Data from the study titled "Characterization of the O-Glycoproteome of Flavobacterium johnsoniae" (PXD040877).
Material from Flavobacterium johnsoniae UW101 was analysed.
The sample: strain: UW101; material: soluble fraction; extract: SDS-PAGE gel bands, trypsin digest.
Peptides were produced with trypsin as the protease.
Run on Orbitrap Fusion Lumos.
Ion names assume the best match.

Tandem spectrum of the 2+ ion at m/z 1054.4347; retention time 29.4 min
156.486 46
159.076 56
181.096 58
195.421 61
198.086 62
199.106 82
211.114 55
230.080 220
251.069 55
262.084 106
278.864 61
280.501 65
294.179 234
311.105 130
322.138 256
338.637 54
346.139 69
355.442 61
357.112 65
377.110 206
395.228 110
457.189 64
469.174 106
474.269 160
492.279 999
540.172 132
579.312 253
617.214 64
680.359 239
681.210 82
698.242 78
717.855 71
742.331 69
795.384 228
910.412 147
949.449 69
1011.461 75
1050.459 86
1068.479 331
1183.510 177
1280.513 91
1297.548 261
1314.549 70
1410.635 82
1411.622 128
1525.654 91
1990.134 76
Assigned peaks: y2 +FK = 294.179, y3 +T = 395.228, y4 +P = 492.279, y5 +S = 579.312, y6 +T = 680.359, y7 +D = 795.384, y8 +D = 910.412, y9 +T = 1011.461, y10 +G = 1068.479, y11 +N(+0.98) = 1183.510, y12 +N = 1297.548, y13 +L = 1410.635, y14 +D = 1525.654, b2 +SA = 159.076, b3 +Y = 322.138, b4 +M(+15.99) = 469.174, b6 +ND = 698.242, y4-H2O = 474.269, y12-NH3 = 1280.513, b6-NH3 = 681.210, internal PT-H2O = 181.096, internal PT = 199.106, internal M(+15.99)N = 262.084, internal YM(+15.99) = 311.105, internal M(+15.99)ND = 377.110, internal YM(+15.99)ND = 540.172
Peptide call: SAYM(+15.99)NDLNN(+0.98)GTDDTSPTFK, 99%
Modified residues: oxidation on M4 and deamidation on N9
Molecular formula: C87H130N22O37S
Error: -6.6 ppm
Bond coverage: 16 of 18
Neutral mass: 2106.855 Da
Order taken from the database: S1-A2, F18-K19